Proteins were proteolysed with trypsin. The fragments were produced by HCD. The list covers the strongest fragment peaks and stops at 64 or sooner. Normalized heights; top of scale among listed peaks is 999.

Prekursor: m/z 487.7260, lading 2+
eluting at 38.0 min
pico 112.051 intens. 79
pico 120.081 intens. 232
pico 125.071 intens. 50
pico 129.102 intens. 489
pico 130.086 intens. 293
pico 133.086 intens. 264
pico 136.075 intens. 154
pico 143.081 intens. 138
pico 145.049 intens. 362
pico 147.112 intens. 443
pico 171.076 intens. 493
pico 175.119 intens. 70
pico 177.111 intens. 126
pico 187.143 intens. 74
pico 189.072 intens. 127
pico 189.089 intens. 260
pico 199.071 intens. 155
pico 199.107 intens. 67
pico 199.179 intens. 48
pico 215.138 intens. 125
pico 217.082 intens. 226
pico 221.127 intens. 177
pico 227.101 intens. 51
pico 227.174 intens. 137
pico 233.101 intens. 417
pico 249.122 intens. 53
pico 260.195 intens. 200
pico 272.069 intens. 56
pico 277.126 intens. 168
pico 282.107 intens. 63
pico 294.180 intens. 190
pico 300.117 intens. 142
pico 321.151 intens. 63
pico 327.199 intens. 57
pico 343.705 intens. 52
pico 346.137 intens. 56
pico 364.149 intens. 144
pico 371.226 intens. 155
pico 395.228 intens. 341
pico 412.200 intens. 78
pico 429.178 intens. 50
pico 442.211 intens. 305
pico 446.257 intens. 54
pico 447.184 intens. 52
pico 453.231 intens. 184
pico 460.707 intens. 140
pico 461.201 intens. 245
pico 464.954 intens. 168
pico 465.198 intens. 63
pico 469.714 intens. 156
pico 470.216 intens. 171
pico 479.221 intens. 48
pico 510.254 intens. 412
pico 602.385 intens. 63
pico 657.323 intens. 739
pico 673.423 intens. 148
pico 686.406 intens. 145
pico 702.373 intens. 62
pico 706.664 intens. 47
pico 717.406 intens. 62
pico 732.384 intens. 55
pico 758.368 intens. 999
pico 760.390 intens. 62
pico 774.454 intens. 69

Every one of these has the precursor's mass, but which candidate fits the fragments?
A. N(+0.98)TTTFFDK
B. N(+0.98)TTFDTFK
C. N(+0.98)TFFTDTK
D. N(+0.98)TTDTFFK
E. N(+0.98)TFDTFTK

Select B (N(+0.98)TTFDTFK). In terms of matched b and y ions, the counts are 4 for A, 8 for B, 4 for C, 5 for D and 5 for E.

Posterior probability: 99%
Peak annotations:
120.081,imm F
129.102,y1-H2O
130.086,y1-NH3
147.112,y1
189.089,a2
199.071,b2-H2O
217.082,b2
221.127,int TF-CO
249.122,int TF
294.180,y2
300.117,b3-H2O
346.137,int TFD-H2O
364.149,int TFD
395.228,y3
447.184,b4-H2O
465.198,b4
510.254,y4
657.323,y5
758.368,y6